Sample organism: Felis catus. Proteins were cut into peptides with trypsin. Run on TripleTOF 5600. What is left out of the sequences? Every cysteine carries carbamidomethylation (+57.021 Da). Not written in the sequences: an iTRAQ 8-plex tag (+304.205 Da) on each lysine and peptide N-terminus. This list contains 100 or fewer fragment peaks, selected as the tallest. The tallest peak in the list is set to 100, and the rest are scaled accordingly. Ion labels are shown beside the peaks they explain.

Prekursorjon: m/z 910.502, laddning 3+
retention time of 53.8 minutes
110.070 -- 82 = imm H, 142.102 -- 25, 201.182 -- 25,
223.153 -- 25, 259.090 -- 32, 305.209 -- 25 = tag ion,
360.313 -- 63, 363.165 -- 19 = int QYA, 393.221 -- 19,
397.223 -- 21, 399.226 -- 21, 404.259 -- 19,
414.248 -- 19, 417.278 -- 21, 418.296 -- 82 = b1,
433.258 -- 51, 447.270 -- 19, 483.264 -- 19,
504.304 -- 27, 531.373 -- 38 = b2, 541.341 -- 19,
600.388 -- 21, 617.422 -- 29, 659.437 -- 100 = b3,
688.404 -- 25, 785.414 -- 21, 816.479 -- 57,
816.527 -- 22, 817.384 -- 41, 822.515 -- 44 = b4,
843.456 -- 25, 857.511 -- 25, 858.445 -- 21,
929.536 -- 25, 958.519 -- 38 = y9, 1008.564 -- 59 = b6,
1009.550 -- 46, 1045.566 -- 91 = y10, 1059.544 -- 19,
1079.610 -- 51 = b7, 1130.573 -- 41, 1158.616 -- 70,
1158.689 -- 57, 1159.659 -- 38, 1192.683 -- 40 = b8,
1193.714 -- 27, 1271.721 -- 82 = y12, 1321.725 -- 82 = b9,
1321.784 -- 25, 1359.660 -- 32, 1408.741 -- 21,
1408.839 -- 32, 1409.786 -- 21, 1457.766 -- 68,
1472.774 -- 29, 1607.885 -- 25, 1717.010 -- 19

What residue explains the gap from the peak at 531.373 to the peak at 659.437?
The step is 128.064; glutamine (Q) has residue mass 128.059 and matches it.

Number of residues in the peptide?
Number of residues: 22.

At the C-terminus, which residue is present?
Arginine, symbol R.

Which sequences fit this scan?
LLQYADALEHLLSTGQGVVLER
ID confidence: 99%

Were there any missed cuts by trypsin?
No, none.